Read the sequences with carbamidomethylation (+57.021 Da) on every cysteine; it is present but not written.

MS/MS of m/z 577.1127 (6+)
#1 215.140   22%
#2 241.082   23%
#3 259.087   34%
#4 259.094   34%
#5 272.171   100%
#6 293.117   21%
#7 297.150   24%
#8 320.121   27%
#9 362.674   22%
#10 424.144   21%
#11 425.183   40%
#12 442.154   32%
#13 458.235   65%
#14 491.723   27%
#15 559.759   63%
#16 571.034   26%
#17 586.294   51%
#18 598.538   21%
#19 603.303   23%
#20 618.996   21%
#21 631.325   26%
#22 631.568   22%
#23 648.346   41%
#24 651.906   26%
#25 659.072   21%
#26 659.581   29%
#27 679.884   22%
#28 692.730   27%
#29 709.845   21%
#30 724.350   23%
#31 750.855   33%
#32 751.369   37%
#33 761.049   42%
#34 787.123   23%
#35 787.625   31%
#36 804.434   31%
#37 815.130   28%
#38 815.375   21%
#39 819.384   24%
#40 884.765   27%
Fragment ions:
272.17 → y2
458.24 → y4
559.76 → y10(2+)
586.29 → y5
Leading candidate: ALEESNYELEGKIKEWYEKHGNSHQGEPR (confidence 0.60)
Neutral mass: 3456.633 Da

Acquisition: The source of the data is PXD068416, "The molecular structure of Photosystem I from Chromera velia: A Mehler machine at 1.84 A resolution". Origin (species): Chromera velia. The digest was prepared with trypsin. Acquisition instrument: timsTOF SCP.